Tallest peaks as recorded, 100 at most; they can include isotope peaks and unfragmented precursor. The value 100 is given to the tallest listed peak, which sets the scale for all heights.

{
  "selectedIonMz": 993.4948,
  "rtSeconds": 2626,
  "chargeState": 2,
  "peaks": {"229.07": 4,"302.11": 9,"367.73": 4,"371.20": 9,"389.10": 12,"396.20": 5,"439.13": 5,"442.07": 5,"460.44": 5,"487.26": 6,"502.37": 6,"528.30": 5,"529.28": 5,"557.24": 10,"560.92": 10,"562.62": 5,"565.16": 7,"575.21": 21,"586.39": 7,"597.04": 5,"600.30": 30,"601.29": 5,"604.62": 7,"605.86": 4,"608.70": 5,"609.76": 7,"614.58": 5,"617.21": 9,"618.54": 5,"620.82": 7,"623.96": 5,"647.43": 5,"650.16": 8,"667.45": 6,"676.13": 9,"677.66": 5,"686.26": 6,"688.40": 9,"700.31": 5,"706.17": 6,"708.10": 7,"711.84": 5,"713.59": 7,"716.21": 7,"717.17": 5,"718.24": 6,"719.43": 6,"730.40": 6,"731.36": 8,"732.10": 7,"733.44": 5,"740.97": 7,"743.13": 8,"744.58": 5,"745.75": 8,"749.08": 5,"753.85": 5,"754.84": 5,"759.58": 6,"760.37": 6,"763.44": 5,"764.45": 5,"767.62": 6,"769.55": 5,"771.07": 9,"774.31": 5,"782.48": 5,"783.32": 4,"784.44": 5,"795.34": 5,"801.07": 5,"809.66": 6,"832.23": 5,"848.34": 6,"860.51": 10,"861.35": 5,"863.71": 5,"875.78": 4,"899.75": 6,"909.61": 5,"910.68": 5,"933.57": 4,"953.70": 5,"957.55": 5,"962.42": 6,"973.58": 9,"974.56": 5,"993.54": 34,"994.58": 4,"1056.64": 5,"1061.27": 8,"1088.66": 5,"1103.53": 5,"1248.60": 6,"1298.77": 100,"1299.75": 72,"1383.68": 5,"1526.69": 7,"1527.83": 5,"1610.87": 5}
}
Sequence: DADSADIPLDIFLPQAER, 99%
Modified residues: none | Monoisotopic mass: 1984.9742 Da | Precursor mass error: +0.4 ppm | Backbone bonds with an ion: 8 of 17 | Precursor neutral mass: 1984.975 Da | Order not shown by the fragments: D1-D3, A5-D6, P8-L9, F12-L13, P14-R18
Fragment annotation:
y(5)+ 600.30
y(7)+ 860.51
y(8)+ 973.58
y(9)+ 1088.66
y(11)+ 1298.77
y(11)++ 650.16
b(3)+ 302.11
b(4)+ 389.10
b(6)+ 575.21
b(7)+ 688.40
b(4)-H2O+ 371.20
b(6)-H2O+ 557.24
y(5)+ M+1 601.29
y(7)+ M+1 861.35
y(8)+ M+1 974.56
y(11)+ M+1 1299.75

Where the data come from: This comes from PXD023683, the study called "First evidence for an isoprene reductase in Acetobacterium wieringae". Protease for the digest: trypsin. Precursors were fragmented using HCD; instrument: Orbitrap Fusion Lumos. Fragment m/z values are accurate only to about 0.5.